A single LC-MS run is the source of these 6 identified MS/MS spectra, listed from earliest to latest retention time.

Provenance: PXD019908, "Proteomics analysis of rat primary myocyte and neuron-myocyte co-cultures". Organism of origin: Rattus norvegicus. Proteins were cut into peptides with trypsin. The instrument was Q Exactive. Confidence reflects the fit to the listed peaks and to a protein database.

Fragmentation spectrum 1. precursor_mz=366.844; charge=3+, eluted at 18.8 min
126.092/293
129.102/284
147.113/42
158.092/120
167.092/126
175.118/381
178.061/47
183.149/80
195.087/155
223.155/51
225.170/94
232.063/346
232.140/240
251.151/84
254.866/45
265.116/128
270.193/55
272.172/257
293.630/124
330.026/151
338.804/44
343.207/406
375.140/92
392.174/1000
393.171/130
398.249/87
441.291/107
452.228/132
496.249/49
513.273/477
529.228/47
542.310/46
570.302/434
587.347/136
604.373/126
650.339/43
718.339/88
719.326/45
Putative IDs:
- RIAGDGHC[Carbamidomethyl]GR (confidence 99%)
Bonds covered: 7 of 9 | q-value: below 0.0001 | Organism: Rattus norvegicus
Peak assignments:
- y1, 175.12
- y2, 232.14
- y3, 392.17
- y4, 529.23
- y4++, 265.12
- y5++, 293.63
- b2, 270.19
- b4, 398.25
- b5, 513.27
- b6, 570.30
- y1-NH3, 158.09
- y3-NH3, 375.14
- b5-NH3, 496.25
- int(GH-CO), 167.09
- int(GH), 195.09

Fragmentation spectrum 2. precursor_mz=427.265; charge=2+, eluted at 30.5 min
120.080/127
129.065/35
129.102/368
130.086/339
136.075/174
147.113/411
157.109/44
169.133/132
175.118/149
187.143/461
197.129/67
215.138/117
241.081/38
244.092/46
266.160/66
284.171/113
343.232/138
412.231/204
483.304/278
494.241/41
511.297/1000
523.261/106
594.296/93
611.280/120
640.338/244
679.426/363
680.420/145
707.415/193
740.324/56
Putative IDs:
- RPSAVPVK (confidence 85%)
- another sequence or form (confidence 15%)
Bonds covered: 3 of 7 | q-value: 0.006 | Organism: Rattus norvegicus
Peak assignments:
- y1, 147.11
- y3, 343.23
- b4, 412.23
- b5, 511.30
- b7, 707.42
- y1-H2O, 129.10
- y1-NH3, 130.09
- y7-H2O, 679.43
- a5, 483.30
- int(VP-CO), 169.13
- int(VP), 197.13

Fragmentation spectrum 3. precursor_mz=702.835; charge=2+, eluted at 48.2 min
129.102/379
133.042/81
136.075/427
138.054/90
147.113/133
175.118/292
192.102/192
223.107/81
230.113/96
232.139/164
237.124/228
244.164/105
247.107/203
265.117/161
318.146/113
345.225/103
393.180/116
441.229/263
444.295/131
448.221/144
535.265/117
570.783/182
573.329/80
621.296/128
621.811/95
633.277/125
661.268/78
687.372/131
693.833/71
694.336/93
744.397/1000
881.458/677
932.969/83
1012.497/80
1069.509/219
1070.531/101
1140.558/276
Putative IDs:
- YTAGMHGNEVLGR (confidence 99%)
Bonds covered: 12 of 12 | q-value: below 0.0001 | Organism: Rattus norvegicus
Peak assignments:
- y1, 175.12
- y2, 232.14
- y3, 345.23
- y4, 444.30
- y5, 573.33
- y6, 687.37
- y7, 744.40
- y8, 881.46
- y8++, 441.23
- y9, 1012.50
- y10, 1069.51
- y10++, 535.27
- y11, 1140.56
- y11++, 570.78
- y12++, 621.30
- b2, 265.12
- b4, 393.18
- b6, 661.27
- b2-H2O, 247.11
- b3-H2O, 318.15
- a2, 237.12
- a6, 633.28
- precursor-H2O++, 693.83
- precursor-NH3++, 694.34
- int(TAG), 230.11
- immonium Y, 136.08

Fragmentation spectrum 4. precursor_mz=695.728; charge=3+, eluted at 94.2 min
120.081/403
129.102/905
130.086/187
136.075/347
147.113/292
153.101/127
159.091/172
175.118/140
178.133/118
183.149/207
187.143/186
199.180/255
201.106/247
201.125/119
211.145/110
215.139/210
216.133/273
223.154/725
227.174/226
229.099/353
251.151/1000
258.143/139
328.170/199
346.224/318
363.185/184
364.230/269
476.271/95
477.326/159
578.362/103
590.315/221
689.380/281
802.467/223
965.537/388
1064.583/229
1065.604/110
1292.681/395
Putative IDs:
- HLLLTSKPMVYLVNLSEK (confidence 99%)
Bonds covered: 13 of 17 | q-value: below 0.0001 | Organism: Rattus norvegicus
Peak assignments:
- y1, 147.11
- y3, 363.19
- y4, 476.27
- y5, 590.32
- y6, 689.38
- y7, 802.47
- y8, 965.54
- y9, 1064.58
- y11, 1292.68
- b2, 251.15
- b3, 364.23
- b4, 477.33
- b5, 578.36
- y1-H2O, 129.10
- y1-NH3, 130.09
- y2-H2O, 258.14
- b3-H2O, 346.22
- a2, 223.15
- int(LT-CO), 187.14
- int(LL-CO), 199.18
- int(PM-CO), 201.11
- int(LS), 201.13
- int(LT), 215.14
- int(SK), 216.13
- int(LL), 227.17
- int(PM), 229.10
- int(PMV), 328.17
- immonium Y, 136.08

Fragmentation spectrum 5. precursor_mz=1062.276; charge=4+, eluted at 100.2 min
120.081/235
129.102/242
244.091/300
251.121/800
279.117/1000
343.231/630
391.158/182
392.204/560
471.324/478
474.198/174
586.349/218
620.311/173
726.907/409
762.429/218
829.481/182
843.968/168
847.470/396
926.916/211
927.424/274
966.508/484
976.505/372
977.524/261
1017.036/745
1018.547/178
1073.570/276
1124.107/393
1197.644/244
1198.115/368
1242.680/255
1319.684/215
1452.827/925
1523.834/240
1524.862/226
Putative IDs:
- MFILDKVEGDTC[Carbamidomethyl]SLNEFTITGSTYAPIGEVQKDDKPVK (confidence 90%)
Bonds covered: 18 of 37 | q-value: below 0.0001
Peak assignments:
- y3, 343.23
- y4, 471.32
- y5, 586.35
- y7, 829.48
- y11, 1242.68
- y13, 1452.83
- y13++, 726.91
- y14, 1523.83
- y14++, 762.43
- y15++, 843.97
- y18++, 966.51
- y19++, 1017.04
- y20++, 1073.57
- y21++, 1124.11
- y22++, 1197.64
- b2, 279.12
- b3, 392.20
- b5, 620.31
- b7, 847.47
- b8, 976.51
- b16++, 926.92
- y1-H2O, 129.10
- a2, 251.12
- int(NE), 244.09
- int(NEF), 391.16
- immonium F, 120.08
- b16++ iso1, 927.42

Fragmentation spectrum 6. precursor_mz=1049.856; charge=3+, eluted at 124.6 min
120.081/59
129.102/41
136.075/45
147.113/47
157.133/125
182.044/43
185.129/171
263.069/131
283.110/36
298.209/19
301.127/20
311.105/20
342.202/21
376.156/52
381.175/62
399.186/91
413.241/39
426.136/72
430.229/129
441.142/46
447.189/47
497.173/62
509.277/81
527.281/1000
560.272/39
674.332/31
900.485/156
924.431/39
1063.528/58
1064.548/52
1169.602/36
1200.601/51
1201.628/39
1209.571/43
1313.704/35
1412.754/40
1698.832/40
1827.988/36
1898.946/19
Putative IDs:
- ALIDM[Oxidation]YAEGVADLDEIVLHYPYIPPGEK (confidence 90%)
Bonds covered: 12 of 27 | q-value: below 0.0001 | Organism: Rattus norvegicus
Peak assignments:
- y1, 147.11
- y4, 430.23
- y5, 527.28
- y8, 900.49
- y9, 1063.53
- y10, 1200.60
- y11, 1313.70
- y12, 1412.75
- b2, 185.13
- b3, 298.21
- b4, 413.24
- b5, 560.27
- y1-H2O, 129.10
- y5-H2O, 509.28
- a2, 157.13
- int(DM[Oxidation]), 263.07
- int(M[Oxidation]Y-CO), 283.11
- int(HY), 301.13
- int(M[Oxidation]Y), 311.11
- int(LID), 342.20
- int(IDM[Oxidation]), 376.16
- int(PPGE), 381.18
- immonium Y, 136.08